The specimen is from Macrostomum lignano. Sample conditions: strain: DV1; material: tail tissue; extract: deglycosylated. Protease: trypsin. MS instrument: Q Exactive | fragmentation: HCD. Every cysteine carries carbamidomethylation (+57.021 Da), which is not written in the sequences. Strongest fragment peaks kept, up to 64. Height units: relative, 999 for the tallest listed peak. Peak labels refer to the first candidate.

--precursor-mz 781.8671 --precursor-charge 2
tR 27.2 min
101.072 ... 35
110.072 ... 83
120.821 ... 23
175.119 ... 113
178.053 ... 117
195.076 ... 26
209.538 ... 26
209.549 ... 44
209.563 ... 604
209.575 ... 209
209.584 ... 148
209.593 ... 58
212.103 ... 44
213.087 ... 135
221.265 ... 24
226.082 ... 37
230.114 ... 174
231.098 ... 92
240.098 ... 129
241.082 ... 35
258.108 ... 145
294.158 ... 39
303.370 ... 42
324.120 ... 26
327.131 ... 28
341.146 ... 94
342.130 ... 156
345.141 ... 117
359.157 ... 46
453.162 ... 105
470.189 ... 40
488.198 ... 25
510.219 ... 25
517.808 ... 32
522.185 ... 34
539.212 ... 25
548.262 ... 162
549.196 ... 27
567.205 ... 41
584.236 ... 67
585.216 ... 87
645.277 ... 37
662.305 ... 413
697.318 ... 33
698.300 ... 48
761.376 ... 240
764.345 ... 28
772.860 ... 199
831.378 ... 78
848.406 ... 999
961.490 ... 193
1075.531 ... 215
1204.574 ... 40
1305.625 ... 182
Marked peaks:
- 175.119: y1 +R
- 548.262: y5
- 662.305: y6 +N
- 761.376: y7 +V
- 848.406: y8 +S
- 961.490: y9 +I
- 1075.531: y10 +N
- 1204.574: y11 +E
- 1305.625: y12 +T
- 258.108: b2 +QE
- 359.157: b3 +T
- 488.198: b4 +E
- 645.277: y6-NH3
- 831.378: y8-NH3
- 240.098: b2-H2O
- 241.082: b2-NH3
- 341.146: b3-H2O
- 342.130: b3-NH3
- 470.189: b4-H2O
- 584.236: b5-H2O
- 585.216: b5-NH3
- 697.318: b6-H2O
- 698.300: b6-NH3
- 101.072: a1
- 230.114: a2
- 772.860: p-H2O 2+
- 213.087: internal ET-H2O
- 231.098: internal ET
- 327.131: internal TEN-H2O
- 345.141: internal TEN
Top hit: QETENISVNGGCVR (99%)
Calculated monoisotopic mass: 1561.7155 Da
Precursor mass error: +2.7 ppm
Intensity explained: 70%
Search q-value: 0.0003
From protein: VWFC domain-containing protein (BOX15_Mlig025292g3, A0A267DTH6)
Residues: 95-108
Observed mass: 1561.720 Da